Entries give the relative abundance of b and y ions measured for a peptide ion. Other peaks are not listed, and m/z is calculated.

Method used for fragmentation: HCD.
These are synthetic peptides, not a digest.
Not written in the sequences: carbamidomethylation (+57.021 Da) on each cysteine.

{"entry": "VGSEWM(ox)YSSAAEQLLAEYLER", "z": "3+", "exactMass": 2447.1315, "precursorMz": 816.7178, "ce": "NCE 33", "mzs": [157.097, 175.119, 304.162, 373.172, 417.246, 559.251, 580.309, 706.286, 709.352, 780.389, 869.350, 893.473, 956.382, 1006.557, 1043.414, 1114.451, 1134.615, 1185.488, 1263.658, 1314.531, 1334.695, 1442.589], "intensities": [5, 32, 10, 5, 7, 5, 28, 10, 42, 100, 9, 82, 3, 30, 4, 12, 13, 10, 5, 7, 3, 6], "annotation": ["b2", "y1", "y2", "b4", "y3", "b5", "y4", "b6", "y5", "y6", "b7", "y7", "b8", "y8", "b9", "b10", "y9", "b11", "y10", "b12", "y11", "b13"]}

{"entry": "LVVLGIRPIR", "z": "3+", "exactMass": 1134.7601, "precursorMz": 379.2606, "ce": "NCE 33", "mzs": [175.119, 213.160, 271.182, 288.203, 312.228, 327.724, 356.235, 385.256, 412.777, 462.311, 481.331, 511.845, 541.357, 654.441, 711.462, 824.547, 848.572], "intensities": [27, 17, 1, 1, 1, 2, 12, 15, 27, 100, 1, 39, 1, 1, 5, 2, 1], "annotation": ["y1", "b2", "y4++", "y2", "b3", "y5++", "y6++", "y3", "y7++", "y8++", "b9++", "y9++", "y4", "y5", "y6", "y7", "b8"]}

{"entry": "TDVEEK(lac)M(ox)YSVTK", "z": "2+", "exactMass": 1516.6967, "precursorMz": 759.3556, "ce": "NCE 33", "mzs": [147.113, 217.082, 248.160, 316.150, 347.229, 434.261, 1270.551, 1371.598], "intensities": [100, 10, 88, 17, 15, 12, 27, 27], "annotation": ["y1", "b2", "y2", "b3", "y3", "y4", "b10", "b11"]}

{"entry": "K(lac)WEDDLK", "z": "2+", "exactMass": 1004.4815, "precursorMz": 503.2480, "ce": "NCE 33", "mzs": [147.113, 260.197, 375.224, 387.203, 490.251, 516.245, 619.293, 631.272, 746.299, 805.373], "intensities": [78, 100, 11, 18, 16, 9, 61, 11, 9, 59], "annotation": ["y1", "y2", "y3", "b2", "y4", "b3", "y5", "b4", "b5", "y6"]}

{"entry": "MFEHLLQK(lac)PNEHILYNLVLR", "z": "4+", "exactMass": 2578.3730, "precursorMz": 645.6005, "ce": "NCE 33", "mzs": [175.119, 279.116, 288.203, 387.271, 500.355, 545.218, 570.848, 614.398, 658.302, 692.391, 724.748, 740.917, 771.386, 777.462, 788.882, 840.975, 890.546, 899.444, 901.967, 961.547, 1003.630, 1099.560, 1140.689, 1480.827], "intensities": [51, 7, 29, 64, 26, 21, 13, 32, 28, 18, 20, 100, 43, 57, 28, 25, 95, 33, 10, 15, 52, 14, 24, 19], "annotation": ["y1", "b2", "y2", "y3", "y4", "b4", "y9++", "y5", "b5", "y11++", "y17+++", "y12++", "b6", "y6", "b12++", "y13++", "y7", "b7", "b14++", "y15++", "y8", "b8", "y9", "y12"]}

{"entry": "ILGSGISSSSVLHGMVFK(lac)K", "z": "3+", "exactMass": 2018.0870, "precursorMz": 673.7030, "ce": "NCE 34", "mzs": [147.113, 227.175, 284.197, 347.229, 428.250, 459.747, 494.297, 565.823, 593.366, 652.855, 696.371, 724.406, 739.887, 781.428, 796.429, 824.940, 868.456, 896.967, 918.487, 953.509, 1031.571, 1130.639, 1217.671, 1304.703, 1391.735, 1478.767], "intensities": [59, 81, 22, 73, 16, 19, 59, 10, 24, 9, 33, 13, 83, 100, 15, 26, 16, 48, 75, 14, 66, 18, 39, 31, 28, 81], "annotation": ["y1", "b2", "b3", "y2", "b5", "y7++", "y3", "y9++", "y4", "y11++", "y12++", "y5", "y13++", "y6", "y14++", "y15++", "y16++", "y17++", "y7", "y18++", "y8", "y9", "y10", "y11", "y12", "y13"]}

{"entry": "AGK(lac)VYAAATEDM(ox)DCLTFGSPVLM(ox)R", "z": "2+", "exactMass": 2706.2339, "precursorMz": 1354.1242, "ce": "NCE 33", "mzs": [175.119, 322.154, 329.182, 428.250, 435.238, 631.360, 662.351, 775.413, 922.482, 1023.529, 1411.671], "intensities": [18, 8, 100, 18, 6, 18, 7, 14, 11, 8, 9], "annotation": ["y1", "y2", "b3", "b4", "y3", "y5", "b6", "y7", "y8", "y9", "y12"]}

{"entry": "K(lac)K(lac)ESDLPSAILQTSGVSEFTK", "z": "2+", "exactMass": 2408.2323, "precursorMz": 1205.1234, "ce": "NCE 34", "mzs": [147.113, 248.160, 395.229, 401.239, 530.282, 611.304, 617.314, 732.341, 767.393, 845.425, 854.425, 955.473, 1083.532, 1196.616, 1309.700, 1564.822], "intensities": [24, 20, 26, 100, 84, 53, 23, 31, 26, 14, 45, 46, 26, 33, 30, 81], "annotation": ["y1", "y2", "y3", "b2", "b3", "y5", "b4", "b5", "y7", "b6", "y8", "y9", "y10", "y11", "y12", "y15"]}

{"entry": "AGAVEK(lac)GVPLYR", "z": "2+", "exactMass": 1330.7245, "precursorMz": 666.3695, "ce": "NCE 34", "mzs": [129.066, 175.119, 200.103, 299.171, 338.182, 428.214, 451.266, 452.766, 517.287, 548.319, 566.822, 628.330, 647.388, 685.352, 704.409, 784.420, 904.525, 1033.568, 1132.636, 1203.673], "intensities": [10, 19, 46, 10, 7, 5, 3, 3, 1, 97, 1, 2, 11, 3, 100, 1, 63, 85, 10, 1], "annotation": ["b2", "y1", "b3", "b4", "y2", "b5", "y3", "y7++", "y8++", "y4", "y9++", "b6", "y5", "b7", "y6", "b8", "y7", "y8", "y9", "y10"]}

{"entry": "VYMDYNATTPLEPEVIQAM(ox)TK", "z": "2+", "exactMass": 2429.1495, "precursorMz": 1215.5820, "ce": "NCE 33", "mzs": [147.113, 263.139, 395.196, 466.233, 509.206, 594.292, 707.376, 1032.539, 1371.719, 1573.814], "intensities": [17, 45, 32, 27, 34, 37, 43, 100, 93, 23], "annotation": ["y1", "b2", "y3", "y4", "b4", "y5", "y6", "y9", "y12", "y14"]}

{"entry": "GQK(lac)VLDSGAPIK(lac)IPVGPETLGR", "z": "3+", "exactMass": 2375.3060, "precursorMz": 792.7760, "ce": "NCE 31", "mzs": [175.119, 186.087, 232.140, 288.161, 299.682, 336.687, 345.224, 365.198, 386.203, 400.711, 414.732, 446.272, 463.259, 464.740, 485.272, 513.267, 519.801, 569.809, 575.315, 598.356, 619.859, 669.867, 672.367, 713.383, 724.927, 726.409, 729.389, 760.446, 800.415, 828.457, 832.473, 857.436, 925.510, 928.473, 966.028, 1025.526, 1038.594, 1101.604, 1138.610, 1238.710, 1338.726, 1351.794, 1448.847, 1451.810, 1519.884, 1576.906, 1647.932], "intensities": [4, 4, 2, 1, 1, 2, 2, 1, 21, 1, 1, 3, 23, 1, 8, 3, 4, 1, 1, 4, 1, 1, 8, 2, 2, 1, 25, 1, 2, 6, 1, 2, 100, 15, 1, 1, 12, 1, 4, 4, 2, 1, 2, 1, 1, 1, 1], "annotation": ["y1", "b2", "y2", "y5++", "b5++", "y6++", "y3", "y7++", "b3", "b7++", "y8++", "y4", "y9++", "b9++", "b4", "b10++", "y10++", "b11++", "y5", "b5", "y11++", "b12++", "y6", "b6", "y13++", "b13++", "y7", "y14++", "b7", "y8", "y16++", "b8", "y9", "b9", "b18++", "b10", "y10", "b21++", "b11", "y11", "b12", "y12", "y13", "b13", "y14", "y15", "b15"]}